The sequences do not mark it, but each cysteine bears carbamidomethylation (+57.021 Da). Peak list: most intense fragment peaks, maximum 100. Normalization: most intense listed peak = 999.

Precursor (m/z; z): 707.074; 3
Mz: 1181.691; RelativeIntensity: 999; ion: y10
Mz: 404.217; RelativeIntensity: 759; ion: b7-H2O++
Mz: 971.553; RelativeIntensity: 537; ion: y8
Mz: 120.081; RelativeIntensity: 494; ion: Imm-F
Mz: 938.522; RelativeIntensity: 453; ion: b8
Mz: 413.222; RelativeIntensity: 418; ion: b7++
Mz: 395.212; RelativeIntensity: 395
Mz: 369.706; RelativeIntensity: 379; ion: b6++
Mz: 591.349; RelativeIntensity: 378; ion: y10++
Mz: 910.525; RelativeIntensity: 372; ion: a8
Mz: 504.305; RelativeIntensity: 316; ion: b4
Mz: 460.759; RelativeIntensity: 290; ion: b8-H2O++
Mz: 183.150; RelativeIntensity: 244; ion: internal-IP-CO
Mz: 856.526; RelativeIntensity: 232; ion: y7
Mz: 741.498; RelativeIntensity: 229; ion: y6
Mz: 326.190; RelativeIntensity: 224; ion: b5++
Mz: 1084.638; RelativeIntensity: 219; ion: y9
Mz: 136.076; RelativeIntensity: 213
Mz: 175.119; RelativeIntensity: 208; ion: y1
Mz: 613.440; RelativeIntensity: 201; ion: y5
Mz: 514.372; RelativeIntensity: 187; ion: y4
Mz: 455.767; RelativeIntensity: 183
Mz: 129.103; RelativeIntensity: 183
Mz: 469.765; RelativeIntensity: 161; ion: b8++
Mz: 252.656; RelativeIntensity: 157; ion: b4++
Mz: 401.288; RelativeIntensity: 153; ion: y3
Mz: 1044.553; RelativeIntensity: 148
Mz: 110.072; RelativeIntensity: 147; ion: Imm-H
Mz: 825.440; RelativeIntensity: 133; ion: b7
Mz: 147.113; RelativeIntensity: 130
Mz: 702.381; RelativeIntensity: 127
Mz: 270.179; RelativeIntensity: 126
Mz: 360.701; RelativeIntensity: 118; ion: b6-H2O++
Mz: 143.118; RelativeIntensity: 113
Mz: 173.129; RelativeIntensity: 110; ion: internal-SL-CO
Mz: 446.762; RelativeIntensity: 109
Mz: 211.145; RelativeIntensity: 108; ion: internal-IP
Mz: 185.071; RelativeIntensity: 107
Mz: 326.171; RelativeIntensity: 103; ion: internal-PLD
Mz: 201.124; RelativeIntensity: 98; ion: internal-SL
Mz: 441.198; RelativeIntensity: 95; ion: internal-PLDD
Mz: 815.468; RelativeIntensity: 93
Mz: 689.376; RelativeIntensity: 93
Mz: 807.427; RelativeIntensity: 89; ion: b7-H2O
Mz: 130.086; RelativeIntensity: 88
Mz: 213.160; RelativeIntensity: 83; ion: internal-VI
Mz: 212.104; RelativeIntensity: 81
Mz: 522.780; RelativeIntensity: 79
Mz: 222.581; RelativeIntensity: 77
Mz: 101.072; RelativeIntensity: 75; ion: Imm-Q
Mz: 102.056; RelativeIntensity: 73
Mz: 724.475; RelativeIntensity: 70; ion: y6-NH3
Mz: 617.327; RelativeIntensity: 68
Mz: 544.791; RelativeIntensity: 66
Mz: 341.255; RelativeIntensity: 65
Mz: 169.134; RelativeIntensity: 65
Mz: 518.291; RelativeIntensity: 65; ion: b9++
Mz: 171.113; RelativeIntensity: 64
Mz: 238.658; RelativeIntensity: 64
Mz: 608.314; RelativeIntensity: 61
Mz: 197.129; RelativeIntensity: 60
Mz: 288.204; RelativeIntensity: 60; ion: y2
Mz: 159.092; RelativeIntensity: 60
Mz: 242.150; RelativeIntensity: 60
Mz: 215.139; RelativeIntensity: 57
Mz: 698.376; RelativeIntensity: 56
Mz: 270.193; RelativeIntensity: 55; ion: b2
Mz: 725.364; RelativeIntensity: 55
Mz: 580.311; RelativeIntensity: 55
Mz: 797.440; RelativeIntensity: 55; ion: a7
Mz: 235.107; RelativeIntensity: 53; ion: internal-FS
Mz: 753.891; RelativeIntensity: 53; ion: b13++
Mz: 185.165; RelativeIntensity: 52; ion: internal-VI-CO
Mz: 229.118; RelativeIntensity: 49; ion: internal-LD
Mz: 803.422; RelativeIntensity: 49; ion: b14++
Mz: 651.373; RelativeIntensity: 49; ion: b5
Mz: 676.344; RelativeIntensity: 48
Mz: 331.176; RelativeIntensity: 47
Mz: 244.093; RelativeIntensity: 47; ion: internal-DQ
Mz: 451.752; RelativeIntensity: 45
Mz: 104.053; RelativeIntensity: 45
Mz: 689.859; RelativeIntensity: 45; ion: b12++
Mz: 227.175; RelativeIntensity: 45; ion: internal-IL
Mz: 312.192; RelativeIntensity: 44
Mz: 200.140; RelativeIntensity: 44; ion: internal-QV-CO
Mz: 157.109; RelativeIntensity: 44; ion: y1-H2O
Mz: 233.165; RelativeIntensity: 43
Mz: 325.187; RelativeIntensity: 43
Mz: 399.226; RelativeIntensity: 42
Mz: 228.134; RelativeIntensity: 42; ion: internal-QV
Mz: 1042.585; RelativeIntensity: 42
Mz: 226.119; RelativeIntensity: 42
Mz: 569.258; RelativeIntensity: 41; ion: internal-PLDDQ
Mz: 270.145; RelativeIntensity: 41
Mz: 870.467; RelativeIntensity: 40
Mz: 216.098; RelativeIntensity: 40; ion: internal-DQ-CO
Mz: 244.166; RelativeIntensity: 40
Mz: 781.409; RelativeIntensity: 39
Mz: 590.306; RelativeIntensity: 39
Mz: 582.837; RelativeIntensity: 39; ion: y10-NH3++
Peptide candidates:
* RIPHFSSLPLDDQVILLR (0.99)
PTMs: none; Chemical formula: C97H159N27O26; Explained intensity: 71%; Protein's organism: Homo sapiens; Observed mass: 2118.200 Da

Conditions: This sample is of Homo sapiens origin. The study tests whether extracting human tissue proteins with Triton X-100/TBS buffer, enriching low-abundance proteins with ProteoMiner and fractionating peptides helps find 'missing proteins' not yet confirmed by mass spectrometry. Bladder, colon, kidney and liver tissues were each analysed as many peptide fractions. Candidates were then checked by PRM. Experimental condition: material: kidney tissue; method: LC-MS/MS, Q Exactive HF. Protein digestion was performed with trypsin. Fragmentation was done with HCD.